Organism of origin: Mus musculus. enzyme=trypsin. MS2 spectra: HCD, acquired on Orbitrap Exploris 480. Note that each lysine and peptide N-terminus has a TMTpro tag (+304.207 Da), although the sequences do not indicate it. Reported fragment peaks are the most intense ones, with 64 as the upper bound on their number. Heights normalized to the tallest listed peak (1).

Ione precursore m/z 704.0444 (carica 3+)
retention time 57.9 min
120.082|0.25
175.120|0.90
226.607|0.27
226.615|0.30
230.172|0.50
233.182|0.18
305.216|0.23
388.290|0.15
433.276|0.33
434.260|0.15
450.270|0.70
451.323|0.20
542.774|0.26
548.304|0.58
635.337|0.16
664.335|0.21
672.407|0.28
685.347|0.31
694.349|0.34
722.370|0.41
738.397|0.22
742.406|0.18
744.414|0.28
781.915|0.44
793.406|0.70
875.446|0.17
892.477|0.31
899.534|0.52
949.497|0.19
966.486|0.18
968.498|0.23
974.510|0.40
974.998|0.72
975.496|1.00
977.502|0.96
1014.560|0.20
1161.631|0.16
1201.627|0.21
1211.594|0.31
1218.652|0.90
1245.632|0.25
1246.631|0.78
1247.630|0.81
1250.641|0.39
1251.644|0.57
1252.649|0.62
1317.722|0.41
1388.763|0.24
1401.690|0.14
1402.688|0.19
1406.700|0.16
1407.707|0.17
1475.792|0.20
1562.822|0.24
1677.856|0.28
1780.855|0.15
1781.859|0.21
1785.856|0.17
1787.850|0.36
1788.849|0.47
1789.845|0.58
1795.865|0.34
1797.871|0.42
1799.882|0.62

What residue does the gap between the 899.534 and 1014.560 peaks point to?
Gap: 115.026 | Match: aspartate (D) | Residue mass: 115.027

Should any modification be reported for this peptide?
No, none to report.

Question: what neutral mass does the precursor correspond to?
In daltons, 2109.111, from (m/z − 1.00728) × 3.

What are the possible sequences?
QDSSAVGFDYKER (confident, 99%)

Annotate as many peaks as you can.
immonium F 120.08 | y1 175.12 | tag ion 305.22 | b1 433.28 | y4 2+ 450.27 | b2 548.30 | b3 635.34 | b4 722.37 | y10 2+ 738.40 | y11 2+ 781.92 | b5 793.41 | b6-NH3 875.45 | b6 892.48 | y4 899.53 | b7 949.50 | b12 2+ 968.50 | y5 1014.56 | y6 1161.63 | y7-NH3 1201.63 | b9 1211.59 | y7 1218.65 | y8 1317.72 | y9 1388.76 | y10 1475.79 | y11 1562.82 | y12 1677.86

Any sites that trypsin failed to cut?
Total missed: 1 (after K11).

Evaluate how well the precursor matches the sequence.
m/z calculated: 704.0402. Resulting error: +6.0 ppm.

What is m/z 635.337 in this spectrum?
Peak m/z 635.337 -> b3: the first 3 residues (QDS), charge 1+.